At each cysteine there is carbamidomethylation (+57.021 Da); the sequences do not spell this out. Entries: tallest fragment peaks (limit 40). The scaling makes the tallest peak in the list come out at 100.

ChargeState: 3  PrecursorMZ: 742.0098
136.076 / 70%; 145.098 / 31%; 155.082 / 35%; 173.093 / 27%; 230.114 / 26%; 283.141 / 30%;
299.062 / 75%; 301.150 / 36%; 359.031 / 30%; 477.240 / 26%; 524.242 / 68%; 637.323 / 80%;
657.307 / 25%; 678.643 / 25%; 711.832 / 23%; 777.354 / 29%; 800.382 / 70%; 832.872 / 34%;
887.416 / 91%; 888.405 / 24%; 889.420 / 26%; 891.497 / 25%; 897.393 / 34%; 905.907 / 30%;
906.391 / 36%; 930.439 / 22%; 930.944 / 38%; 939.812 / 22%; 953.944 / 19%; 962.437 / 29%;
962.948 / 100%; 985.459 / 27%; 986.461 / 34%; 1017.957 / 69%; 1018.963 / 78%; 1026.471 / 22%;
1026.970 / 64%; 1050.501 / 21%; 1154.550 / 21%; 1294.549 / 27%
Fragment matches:
* 136.076 = imm(Y)
* 145.098 = a2
* 155.082 = b2-H2O
* 173.093 = b2
* 230.114 = TQ internal
* 283.141 = b3-H2O
* 301.150 = b3
* 524.242 = y4
* 637.323 = y5
* 711.832 = y11²⁺
* 777.354 = y12²⁺
* 800.382 = y6
* 832.872 = y13-NH3²⁺
* 887.416 = y7
* 897.393 = y14-NH3²⁺
* 905.907 = y14²⁺
* 930.439 = y15-CH4SO²⁺
* 930.944 = y15-CH4SO²⁺ M+1
* 953.944 = y15-NH3²⁺
* 962.437 = y15²⁺
* 1017.957 = y16-NH3²⁺
* 1026.471 = y16²⁺
* 1050.501 = y8
* 1294.549 = y10
Ranked matches:
1. ATQLEQMKEDYSYIM(+15.99)ETK (secure, 99%)
Formula: C95H150N22O35S2
Error: +0.0 ppm
Intensity explained: 60%
Cleavages seen: 11 of 17

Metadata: The sample was sourced from Homo sapiens. Digestion was done with trypsin. Which fragmentation method? HCD.